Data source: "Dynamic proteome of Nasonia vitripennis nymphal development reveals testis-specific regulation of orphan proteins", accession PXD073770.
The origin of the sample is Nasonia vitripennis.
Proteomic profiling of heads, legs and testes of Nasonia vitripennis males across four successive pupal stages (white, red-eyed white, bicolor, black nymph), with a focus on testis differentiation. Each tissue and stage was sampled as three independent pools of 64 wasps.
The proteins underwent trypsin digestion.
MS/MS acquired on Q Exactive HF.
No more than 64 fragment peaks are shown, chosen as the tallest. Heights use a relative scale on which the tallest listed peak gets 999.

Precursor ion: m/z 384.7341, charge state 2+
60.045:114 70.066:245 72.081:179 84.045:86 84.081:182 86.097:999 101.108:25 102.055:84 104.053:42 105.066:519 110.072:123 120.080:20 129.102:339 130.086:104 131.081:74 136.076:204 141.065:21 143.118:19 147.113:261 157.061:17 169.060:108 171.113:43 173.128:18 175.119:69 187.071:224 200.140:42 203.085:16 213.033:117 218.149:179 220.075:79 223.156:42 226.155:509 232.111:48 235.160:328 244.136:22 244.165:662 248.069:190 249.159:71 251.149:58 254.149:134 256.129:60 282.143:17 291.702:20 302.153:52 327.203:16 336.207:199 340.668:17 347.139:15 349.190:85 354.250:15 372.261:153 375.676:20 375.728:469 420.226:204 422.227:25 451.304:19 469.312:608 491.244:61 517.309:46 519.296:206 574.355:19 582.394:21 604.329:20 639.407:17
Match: EGLPKPK [99%]
Elemental formula: C35H61N9O10; Calculated monoisotopic mass: 767.4541 Da; Error: -0.6 ppm; Share of listed intensity explained: 63%; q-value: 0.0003; From protein: Ribosomal protein L37 (100119072, A0A7M7G6C2); Residues: 80-86; Observed mass: 767.454 Da
Peak identities:
  86.097 immonium L/I
  244.165 y2
  469.312 y4
  226.155 y2-H2O
  375.728 parent-H2O++
  129.102 y1-H2O
  235.160 y4++
  147.113 y1
  70.066 immonium P
  187.071 b2
  84.081 immonium K-NH3
  372.261 y3
  254.149 b5-H2O++
  169.060 b2-H2O
  130.086 y1-NH3
  84.045 immonium E-H2O
  102.055 a1
  171.113 internal GL
  101.108 immonium K
  582.394 y5
  291.702 y5++
  451.304 y4-H2O
  143.118 internal GL-CO
  282.143 b3-H2O
  354.250 y3-H2O
Looks chimeric with: SC[Carbamidomethyl]VAMAK [z=2] - y2 218.149, b2 248.069, b3 347.139, y3 349.190, y4 420.226, y5 519.296